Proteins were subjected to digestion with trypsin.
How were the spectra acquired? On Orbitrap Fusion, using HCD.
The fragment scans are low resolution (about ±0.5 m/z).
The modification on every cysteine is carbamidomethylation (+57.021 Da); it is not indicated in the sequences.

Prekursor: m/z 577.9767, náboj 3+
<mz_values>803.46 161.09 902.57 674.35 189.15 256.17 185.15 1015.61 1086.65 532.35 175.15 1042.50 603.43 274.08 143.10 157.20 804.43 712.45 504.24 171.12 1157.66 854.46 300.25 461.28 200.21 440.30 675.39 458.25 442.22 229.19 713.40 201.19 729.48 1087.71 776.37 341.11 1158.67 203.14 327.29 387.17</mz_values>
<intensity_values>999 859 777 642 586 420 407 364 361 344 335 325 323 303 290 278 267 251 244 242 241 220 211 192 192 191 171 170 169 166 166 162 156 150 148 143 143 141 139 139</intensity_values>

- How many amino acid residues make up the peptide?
  Length: 18 residues.

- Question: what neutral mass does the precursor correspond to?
  Evaluating 3 × (m/z − 1.00728) gives 1730.908 Da.

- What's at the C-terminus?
  R, that is, arginine.

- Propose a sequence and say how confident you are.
  TSSDALAALVEAAATGKR, probability 99%

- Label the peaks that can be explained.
  803.46: y(8), 161.09: a(2), 902.57: y(9), 674.35: y(7), 189.15: b(2), 1015.61: y(10), 1086.65: y(11), 532.35: y(5), 175.15: y(1), 603.43: y(6), 157.20: y(1)-H2O, 804.43: y(8) iso1, 171.12: b(2)-H2O, 1157.66: y(12), 461.28: y(4), 675.39: y(7) iso1, 1087.71: y(11) iso1, 1158.67: y(12) iso1

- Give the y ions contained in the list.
  y1, y4, y5, y6, y7, y8, y9, y10, y11 and y12.

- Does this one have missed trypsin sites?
  1, located after K17.

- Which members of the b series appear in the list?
  b2.